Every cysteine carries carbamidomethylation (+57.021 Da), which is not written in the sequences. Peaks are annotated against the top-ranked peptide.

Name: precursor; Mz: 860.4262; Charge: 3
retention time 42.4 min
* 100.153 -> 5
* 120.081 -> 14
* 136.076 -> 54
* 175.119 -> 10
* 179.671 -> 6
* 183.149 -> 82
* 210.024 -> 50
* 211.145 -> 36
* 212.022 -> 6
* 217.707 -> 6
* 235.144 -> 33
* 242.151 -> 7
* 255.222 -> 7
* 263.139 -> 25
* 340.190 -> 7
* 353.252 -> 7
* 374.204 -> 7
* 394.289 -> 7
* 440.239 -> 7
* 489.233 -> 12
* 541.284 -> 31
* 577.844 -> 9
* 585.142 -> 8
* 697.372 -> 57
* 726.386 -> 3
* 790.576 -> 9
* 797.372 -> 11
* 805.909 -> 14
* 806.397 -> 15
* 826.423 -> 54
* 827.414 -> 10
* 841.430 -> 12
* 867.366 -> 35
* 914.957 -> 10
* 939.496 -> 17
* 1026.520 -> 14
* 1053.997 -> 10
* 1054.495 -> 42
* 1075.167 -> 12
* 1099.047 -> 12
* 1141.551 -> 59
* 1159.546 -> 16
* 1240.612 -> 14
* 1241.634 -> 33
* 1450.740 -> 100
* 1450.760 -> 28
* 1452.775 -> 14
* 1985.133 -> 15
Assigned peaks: 175.119 y1, 440.239 y4, 541.284 y5, 697.372 y7, 826.423 y8, 939.496 y9, 1026.520 y10, 1141.551 y11, 1240.612 y12, 1450.760 y14, 805.909 y15²⁺, 841.430 y16²⁺, 914.957 y17²⁺, 1053.997 y19²⁺, 263.139 b2, 340.190 y7-H2O²⁺, 235.144 a2, 183.149 int PI-CO, 211.145 int PI, 374.204 int YPI, 489.233 int PIYD, 120.081 immonium F, 136.076 immonium Y
Proposed sequence: VYPIYDFACPIVDSIEGVTHAGR [99%]
Mods: only the fixed ones | Elemental formula: C117H175N29O35S | Calculated mass: 2578.2526 Da | Error: +1.6 ppm | Cleavages seen: 15 of 22 | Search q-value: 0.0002 | Observed mass: 2578.257 Da | Order not shown by the fragments: V1-Y2, P3-I4, Y5-D6, P10-I11, G17-V18, H20-G22

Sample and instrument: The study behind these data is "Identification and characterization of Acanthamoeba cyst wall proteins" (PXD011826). Material from Acanthamoeba castellanii str. Neff was analysed. Sample details: strain: Neff; material: purified mature cyst walls. Proteins were proteolysed with trypsin.